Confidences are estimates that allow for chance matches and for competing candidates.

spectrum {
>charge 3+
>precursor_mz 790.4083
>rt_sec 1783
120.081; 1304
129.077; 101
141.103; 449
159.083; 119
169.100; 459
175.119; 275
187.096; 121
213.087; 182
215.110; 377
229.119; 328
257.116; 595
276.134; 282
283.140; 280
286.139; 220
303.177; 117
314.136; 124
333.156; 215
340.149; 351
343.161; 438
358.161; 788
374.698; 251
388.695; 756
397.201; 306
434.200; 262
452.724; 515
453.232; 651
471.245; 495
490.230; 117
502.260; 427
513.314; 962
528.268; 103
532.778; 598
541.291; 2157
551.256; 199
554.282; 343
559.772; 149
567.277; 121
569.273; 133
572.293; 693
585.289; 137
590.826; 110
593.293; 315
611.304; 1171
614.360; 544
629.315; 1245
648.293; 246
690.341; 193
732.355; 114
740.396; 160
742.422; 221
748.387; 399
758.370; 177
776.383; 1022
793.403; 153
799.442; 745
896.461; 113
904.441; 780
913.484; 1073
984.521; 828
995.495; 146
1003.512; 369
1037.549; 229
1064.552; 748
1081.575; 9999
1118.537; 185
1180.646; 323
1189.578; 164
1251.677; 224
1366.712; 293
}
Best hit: (+26.02)-TETITGFQVDAVPANGQTPIQR
Match confidence: 80%
Other contenders: none in contention
Observed mass: 2368.203 Da
Interpreted peaks: immonium F = 120.081; y1+ = 175.119; a2+ = 229.119; b2+ = 257.116; int(FQ) = 276.134; int(PAN) = 283.140; int(VDA) = 286.139; y2+ = 303.177; int(GFQ) = 333.156; b3-H2O+ = 340.149; int(QVD) = 343.161; b3+ = 358.161; int(TGFQ) = 434.200; b4-H2O+ = 453.232; b4+ = 471.245; int(FQVD) = 490.230; y4+ = 513.314; y10-NH3++ = 532.778; y10++ = 541.291; b5-H2O+ = 554.282; b5+ = 572.293; y11++ = 590.826; b6-H2O+ = 611.304; y5+ = 614.360; b6+ = 629.315; y6+ = 742.422; a7+ = 748.387; b7-H2O+ = 758.370; b7+ = 776.383; y7+ = 799.442; y8-NH3+ = 896.461; b8+ = 904.441; y8+ = 913.484; y9+ = 984.521; b9+ = 1003.512; y10-NH3+ = 1064.552; y10+ = 1081.575; b10+ = 1118.537; y11+ = 1180.646; b11+ = 1189.578; y12+ = 1251.677; y13+ = 1366.712

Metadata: The sample was prepared from Homo sapiens. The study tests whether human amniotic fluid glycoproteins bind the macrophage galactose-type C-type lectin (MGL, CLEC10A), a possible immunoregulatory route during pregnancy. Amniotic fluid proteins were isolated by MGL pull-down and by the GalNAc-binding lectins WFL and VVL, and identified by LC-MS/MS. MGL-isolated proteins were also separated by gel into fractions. Experimental condition: material: amniotic fluid. enzyme=trypsin. Tandem mass spectra were obtained on Orbitrap Exploris 480.